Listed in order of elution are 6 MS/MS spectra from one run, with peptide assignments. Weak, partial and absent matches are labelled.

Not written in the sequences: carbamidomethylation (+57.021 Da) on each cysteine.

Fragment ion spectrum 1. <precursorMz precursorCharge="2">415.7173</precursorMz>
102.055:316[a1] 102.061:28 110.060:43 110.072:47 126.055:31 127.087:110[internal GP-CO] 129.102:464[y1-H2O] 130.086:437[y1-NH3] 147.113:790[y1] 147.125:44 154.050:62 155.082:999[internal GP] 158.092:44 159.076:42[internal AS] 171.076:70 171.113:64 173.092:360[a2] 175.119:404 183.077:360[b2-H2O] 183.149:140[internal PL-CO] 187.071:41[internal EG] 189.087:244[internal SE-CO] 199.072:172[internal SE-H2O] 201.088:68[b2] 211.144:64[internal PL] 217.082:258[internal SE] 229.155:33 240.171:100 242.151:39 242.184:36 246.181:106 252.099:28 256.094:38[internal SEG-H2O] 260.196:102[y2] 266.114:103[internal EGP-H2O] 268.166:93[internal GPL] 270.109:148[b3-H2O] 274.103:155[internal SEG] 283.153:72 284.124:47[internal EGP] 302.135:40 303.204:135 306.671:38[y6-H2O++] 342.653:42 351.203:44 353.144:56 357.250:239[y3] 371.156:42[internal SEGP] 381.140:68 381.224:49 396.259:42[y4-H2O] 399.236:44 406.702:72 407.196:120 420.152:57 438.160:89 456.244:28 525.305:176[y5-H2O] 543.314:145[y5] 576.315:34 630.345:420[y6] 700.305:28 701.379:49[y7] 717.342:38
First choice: EASEGPLK
Confidence: probable
Elemental formula: C35H59N9O14; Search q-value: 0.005; Order not fixed by the main ion series: E4-G5

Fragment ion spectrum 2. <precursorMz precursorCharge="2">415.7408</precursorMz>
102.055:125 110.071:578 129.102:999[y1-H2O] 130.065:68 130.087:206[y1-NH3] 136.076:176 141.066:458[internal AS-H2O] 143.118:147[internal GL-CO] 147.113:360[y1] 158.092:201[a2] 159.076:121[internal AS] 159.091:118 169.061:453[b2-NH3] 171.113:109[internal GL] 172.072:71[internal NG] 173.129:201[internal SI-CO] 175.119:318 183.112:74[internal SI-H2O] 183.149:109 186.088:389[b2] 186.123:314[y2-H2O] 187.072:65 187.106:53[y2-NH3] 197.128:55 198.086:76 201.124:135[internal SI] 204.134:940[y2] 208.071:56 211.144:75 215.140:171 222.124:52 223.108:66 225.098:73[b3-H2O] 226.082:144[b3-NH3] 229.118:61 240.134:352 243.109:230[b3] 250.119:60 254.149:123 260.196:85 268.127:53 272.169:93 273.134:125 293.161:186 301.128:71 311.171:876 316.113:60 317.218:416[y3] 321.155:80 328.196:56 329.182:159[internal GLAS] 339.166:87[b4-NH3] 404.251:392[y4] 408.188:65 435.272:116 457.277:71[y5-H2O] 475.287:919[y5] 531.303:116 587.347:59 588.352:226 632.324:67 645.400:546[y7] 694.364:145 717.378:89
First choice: ANGLASIGK
Confidence: secure
Elemental formula: C35H63N11O12; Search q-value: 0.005; Order not fixed by the main ion series: A1-N2

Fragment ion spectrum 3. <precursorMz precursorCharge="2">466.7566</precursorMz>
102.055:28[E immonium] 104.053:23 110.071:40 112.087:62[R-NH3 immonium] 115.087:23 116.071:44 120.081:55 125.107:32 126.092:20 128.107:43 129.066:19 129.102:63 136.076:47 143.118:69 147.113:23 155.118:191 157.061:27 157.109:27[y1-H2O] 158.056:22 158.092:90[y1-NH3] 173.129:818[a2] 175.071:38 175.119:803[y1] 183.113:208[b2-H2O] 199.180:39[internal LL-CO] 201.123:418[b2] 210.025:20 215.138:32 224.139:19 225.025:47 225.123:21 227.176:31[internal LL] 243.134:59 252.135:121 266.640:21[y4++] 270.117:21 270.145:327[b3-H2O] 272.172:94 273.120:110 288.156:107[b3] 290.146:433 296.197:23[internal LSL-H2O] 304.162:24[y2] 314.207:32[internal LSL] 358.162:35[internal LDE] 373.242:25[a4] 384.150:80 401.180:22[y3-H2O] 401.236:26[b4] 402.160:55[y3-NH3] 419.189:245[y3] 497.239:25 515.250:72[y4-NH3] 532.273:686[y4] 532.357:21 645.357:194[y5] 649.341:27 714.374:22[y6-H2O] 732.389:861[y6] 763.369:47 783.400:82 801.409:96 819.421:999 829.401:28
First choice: SLSLLDER
Confidence: uncertain
Other possibilities: SISLLDER [uncertain]
I/L variants: identical fragment masses.

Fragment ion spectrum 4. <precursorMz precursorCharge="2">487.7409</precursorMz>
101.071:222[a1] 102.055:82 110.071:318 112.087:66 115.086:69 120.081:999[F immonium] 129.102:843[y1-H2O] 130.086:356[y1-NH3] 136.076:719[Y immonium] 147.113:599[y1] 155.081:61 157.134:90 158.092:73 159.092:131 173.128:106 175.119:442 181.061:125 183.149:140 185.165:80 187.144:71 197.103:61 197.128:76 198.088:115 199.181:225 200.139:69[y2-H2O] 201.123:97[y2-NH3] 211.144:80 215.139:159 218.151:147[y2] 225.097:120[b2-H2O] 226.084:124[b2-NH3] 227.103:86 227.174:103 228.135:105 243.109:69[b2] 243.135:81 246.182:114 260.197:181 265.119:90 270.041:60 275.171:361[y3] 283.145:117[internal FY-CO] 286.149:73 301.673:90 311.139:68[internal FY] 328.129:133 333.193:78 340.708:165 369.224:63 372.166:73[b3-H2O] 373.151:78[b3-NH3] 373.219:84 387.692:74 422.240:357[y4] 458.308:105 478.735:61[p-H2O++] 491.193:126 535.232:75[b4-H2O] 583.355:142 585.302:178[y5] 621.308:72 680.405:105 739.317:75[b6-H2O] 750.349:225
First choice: QNFYFGAK
Confidence: probable
Elemental formula: C47H63N11O12; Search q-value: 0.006; Order not fixed by the main ion series: Q1-N2

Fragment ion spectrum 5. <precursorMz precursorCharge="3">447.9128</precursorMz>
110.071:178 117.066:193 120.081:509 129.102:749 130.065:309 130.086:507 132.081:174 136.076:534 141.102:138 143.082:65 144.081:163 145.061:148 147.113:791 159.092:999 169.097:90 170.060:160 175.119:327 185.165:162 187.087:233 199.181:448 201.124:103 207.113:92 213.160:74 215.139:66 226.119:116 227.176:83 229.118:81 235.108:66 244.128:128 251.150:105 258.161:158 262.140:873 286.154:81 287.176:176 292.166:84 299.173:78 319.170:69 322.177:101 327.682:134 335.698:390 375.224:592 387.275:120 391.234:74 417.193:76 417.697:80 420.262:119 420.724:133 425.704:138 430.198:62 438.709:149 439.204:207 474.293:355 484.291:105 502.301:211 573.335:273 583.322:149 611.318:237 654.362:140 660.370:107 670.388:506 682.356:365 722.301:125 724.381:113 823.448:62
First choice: no peptide assigned

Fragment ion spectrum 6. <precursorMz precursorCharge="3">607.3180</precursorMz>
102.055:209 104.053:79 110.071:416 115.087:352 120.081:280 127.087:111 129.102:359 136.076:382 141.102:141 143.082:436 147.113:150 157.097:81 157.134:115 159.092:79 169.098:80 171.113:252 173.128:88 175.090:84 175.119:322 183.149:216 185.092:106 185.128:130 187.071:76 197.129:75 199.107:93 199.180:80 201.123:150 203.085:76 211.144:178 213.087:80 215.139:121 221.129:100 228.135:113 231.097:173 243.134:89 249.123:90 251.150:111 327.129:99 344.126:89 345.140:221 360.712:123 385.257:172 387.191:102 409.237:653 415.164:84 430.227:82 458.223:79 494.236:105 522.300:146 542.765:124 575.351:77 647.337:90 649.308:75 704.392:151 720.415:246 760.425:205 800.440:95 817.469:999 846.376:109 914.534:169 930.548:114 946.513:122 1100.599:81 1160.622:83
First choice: not identified

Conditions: Protease: trypsin. The instrument was Q Exactive Plus, and the fragmentation method was HCD.